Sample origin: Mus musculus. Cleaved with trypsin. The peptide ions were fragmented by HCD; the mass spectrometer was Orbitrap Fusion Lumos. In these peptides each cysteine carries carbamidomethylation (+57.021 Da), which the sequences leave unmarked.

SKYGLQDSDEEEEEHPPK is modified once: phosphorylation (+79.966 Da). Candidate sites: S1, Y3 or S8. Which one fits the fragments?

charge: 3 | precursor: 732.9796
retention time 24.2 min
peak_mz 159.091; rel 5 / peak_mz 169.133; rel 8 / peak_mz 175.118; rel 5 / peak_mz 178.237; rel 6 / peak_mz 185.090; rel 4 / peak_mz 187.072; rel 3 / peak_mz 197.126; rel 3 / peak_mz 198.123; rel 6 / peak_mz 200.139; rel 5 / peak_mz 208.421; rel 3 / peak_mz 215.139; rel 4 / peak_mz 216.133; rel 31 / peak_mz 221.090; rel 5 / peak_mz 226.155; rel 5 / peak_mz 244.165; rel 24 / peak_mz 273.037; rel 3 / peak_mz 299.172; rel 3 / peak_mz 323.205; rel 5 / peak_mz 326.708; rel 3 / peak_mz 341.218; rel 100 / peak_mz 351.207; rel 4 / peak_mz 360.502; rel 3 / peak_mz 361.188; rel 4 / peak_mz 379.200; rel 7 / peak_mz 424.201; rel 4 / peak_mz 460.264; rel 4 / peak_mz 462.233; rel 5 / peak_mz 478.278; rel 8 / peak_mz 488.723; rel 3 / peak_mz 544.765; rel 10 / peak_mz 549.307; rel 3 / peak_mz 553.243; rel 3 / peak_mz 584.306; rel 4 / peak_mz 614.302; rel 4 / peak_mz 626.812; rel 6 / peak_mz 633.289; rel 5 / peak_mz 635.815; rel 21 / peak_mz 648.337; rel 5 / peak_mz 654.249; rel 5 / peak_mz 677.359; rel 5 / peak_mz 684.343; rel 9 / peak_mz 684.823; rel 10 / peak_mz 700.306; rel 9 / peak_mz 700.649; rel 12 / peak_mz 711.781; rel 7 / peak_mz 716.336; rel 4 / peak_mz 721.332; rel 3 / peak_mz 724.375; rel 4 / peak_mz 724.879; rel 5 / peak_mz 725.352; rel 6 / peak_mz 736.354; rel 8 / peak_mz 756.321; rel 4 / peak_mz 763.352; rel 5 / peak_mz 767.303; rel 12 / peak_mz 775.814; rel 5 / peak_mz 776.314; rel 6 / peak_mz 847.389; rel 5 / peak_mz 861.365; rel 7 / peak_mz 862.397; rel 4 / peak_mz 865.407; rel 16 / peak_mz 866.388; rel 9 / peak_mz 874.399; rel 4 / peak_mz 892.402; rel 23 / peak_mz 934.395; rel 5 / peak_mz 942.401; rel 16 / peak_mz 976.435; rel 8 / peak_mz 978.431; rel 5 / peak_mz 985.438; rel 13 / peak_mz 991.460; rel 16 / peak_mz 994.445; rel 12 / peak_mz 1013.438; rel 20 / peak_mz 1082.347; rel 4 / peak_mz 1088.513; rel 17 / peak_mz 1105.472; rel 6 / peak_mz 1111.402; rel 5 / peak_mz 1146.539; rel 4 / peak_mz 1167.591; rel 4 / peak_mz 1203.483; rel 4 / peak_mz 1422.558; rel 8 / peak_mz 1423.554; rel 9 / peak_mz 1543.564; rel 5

The residue carrying it is S8: SKYGLQDS[+79.9663]DEEEEEHPPK. b3 at 379.200, b5 at 549.307 and b6 at 677.359 can be matched with the modification on S8, but not with it on Y3. A modification at S8 accounts for b2 at 216.133, b3 at 379.200 and b6 at 677.359, whereas one at S1 does not.

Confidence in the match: highly likely, 90%
Peak labels: 198.123 [b2-H2O], 216.133 [b2], 221.090 [int. YG], 226.155 [y2-H2O], 244.165 [y2], 299.172 [int. GLQ], 323.205 [y3-H2O], 341.218 [y3], 351.207 [a3], 361.188 [b3-H2O], 379.200 [b3], 424.201 [y7-H2O^2], 460.264 [y4-H2O], 462.233 [int. YGLQ], 478.278 [y4], 488.723 [b9-H3PO4^2], 549.307 [b5], 553.243 [b10-H3PO4^2], 677.359 [b6], 700.306 [prec-H3PO4^3], 711.781 [y12-H3PO4^2], 736.354 [y6], 775.814 [y13-H3PO4^2], 776.314 [y13-H3PO4^2 13C], 847.389 [y7-H2O], 865.407 [y7], 942.401 [y16-H3PO4^2], 976.435 [b9-H3PO4], 994.445 [y8], 1105.472 [b10-H3PO4], 1422.558 [y12-H3PO4], 1423.554 [y12-H3PO4 13C]